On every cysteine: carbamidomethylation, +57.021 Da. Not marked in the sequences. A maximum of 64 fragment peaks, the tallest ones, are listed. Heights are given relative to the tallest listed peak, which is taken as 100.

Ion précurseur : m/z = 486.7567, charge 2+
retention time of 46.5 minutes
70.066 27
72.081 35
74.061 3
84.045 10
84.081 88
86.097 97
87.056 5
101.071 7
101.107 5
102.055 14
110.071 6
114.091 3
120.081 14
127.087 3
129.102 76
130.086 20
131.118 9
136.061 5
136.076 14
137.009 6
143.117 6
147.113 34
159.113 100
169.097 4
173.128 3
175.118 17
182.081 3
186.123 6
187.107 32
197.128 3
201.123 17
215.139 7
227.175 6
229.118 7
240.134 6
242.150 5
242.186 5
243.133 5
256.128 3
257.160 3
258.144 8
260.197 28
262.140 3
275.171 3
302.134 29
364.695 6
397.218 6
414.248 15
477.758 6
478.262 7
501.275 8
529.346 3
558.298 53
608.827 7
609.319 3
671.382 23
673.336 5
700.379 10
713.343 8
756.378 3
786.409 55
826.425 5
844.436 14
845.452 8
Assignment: SVDLGSPAAR
Probability: 99%
Next best: none
Modified residues: none
Molecular formula: C40H69N13O15
Calculated mass: 971.5036 Da
Error: -4.9 ppm
Share of listed intensity explained: 53%
Cleavages seen: 6 of 9
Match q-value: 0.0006
Precursor neutral mass: 971.499 Da
Explained peaks: 70.066 is immonium P | 72.081 is immonium V | 86.097 is immonium L/I | 159.113 is a2+ | 169.097 is b2-H2O+ | 175.118 is y1+ | 187.107 is b2+ | 201.123 is DL-CO internal | 229.118 is DL internal | 240.134 is PAA internal | 256.128 is SPA internal | 258.144 is LGS internal | 302.134 is b3+ | 397.218 is y4-NH3+ | 414.248 is y4+ | 477.758 is precursor-H2O++ | 501.275 is y5+ | 558.298 is y6+ | 671.382 is y7+ | 786.409 is y8+

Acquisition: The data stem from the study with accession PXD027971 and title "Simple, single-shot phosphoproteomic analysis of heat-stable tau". The study's record names Macaca mulatta and Rattus norvegicus. Sample details: material: dorsolateral prefrontal cortex; time: 19.5 years of age; age group: aged, low tau phosphorylation; extract: heat-stable fraction, total lysate (unenriched). The proteins had been digested by trypsin. Acquisition instrument: Q Exactive.